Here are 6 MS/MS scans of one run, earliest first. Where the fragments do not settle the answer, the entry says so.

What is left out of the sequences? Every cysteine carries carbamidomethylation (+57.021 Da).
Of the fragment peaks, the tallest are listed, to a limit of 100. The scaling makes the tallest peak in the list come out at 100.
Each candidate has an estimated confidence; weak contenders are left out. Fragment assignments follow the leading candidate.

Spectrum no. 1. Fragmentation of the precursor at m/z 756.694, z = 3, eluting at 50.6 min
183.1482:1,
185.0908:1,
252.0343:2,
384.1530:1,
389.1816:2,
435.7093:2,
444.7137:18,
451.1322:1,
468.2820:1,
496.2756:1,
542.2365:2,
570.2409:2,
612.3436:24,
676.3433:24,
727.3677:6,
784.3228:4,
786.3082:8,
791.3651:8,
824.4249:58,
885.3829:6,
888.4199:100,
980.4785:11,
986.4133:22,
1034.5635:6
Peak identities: y8 = 888.4199, y8-64 = 824.4249, y6 = 676.3433, y6-64 = 612.3436, b8 = 986.4133, y8(2+) = 444.7137, y7 = 791.3651, b6 = 786.3082, y10-64 = 1034.5635, b7 = 885.3829, y7-64 = 727.3677, y8-18(2+) = 435.7093, int. YGY = 384.1530, int. PS = 185.0908
Candidate: TDYGYWVTPSPIPDGPM[Oxidation]TVR (0.90)

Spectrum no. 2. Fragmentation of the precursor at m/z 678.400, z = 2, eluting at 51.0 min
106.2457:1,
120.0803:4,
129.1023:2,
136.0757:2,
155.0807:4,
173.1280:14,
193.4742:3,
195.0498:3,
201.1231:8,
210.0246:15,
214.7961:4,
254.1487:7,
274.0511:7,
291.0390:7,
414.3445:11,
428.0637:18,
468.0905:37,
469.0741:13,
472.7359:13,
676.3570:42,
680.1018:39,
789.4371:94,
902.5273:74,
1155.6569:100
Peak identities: y11 = 1155.6569, y7 = 789.4371, y8 = 902.5273, y6 = 676.3570, a2 = 173.1280, b2 = 201.1231, int. VGP = 254.1487, int. GP = 155.0807
Candidate: TVGPVLLETTLGR (0.90)

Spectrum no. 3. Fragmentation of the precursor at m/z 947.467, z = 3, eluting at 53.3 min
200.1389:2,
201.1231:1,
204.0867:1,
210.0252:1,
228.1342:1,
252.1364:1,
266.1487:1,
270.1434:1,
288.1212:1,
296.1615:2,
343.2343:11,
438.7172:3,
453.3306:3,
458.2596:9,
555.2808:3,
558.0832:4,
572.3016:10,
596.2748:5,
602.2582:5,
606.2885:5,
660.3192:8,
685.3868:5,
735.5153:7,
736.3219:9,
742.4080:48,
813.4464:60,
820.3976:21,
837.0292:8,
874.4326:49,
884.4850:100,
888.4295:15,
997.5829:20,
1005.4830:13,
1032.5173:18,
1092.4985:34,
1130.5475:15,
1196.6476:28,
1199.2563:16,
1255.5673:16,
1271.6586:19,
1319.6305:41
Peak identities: y9 = 884.4850, y8 = 813.4464, y7 = 742.4080, b14 = 1319.6305, b11 = 1032.5173, b20-18(2+) = 1005.4830, y3 = 343.2343, y5 = 572.3016, y4 = 458.2596, b14(2+) = 660.3192, y6 = 685.3868, y5-17 = 555.2808, a2 = 200.1389, b2 = 228.1342, int. TGE = 288.1212
Candidate: NLPSGHGLNAATGEYVDM[Oxidation]LAAGINDPVK (0.90)

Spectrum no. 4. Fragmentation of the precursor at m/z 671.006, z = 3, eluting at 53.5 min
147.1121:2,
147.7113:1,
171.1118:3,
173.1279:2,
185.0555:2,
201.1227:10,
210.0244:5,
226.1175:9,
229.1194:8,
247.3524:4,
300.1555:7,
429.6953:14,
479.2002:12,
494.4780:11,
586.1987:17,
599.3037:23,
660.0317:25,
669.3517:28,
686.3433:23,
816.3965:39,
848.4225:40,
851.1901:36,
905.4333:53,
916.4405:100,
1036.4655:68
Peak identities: y8 = 916.4405, b6 = 599.3037, y6 = 686.3433, a2 = 201.1227, b2 = 229.1194, b3 = 300.1555, y1 = 147.1121
Candidate: VEAGELPQSALTEFSAAYK (0.90)

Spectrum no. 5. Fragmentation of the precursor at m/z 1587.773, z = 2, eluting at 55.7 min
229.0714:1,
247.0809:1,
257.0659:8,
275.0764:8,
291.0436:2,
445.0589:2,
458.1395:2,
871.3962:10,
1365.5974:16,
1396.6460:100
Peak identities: y13 = 1396.6460, y7 = 871.3962
Candidate: LLLDDGYNIQLTNAAYPAGATQPYYSADR (0.60)

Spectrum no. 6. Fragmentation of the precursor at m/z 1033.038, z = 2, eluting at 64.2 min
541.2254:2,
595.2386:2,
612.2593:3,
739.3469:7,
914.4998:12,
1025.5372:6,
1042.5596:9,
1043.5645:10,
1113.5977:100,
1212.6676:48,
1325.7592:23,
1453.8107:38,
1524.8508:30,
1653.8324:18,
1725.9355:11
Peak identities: y11 = 1113.5977, y12 = 1212.6676, y14 = 1453.8107, y15 = 1524.8508, y13 = 1325.7592, y9 = 914.4998, y10 isotope = 1043.5645, y10 = 1042.5596, y10-17 = 1025.5372, b6 = 612.2593, b5 = 541.2254, b6-17 = 595.2386
Candidate: NPEAEAQLVAQGIAEQLAGR (0.90)

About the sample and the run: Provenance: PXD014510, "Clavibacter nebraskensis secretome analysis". The material is from Clavibacter nebraskensis NCPPB 2581. The sample: material: bacterial secretome; strain: DOAB232 (weakly aggressive); medium: tomato xylem sap (non-host). The protein sample was treated with trypsin for digestion. The experiment used Q Exactive as its mass spectrometer.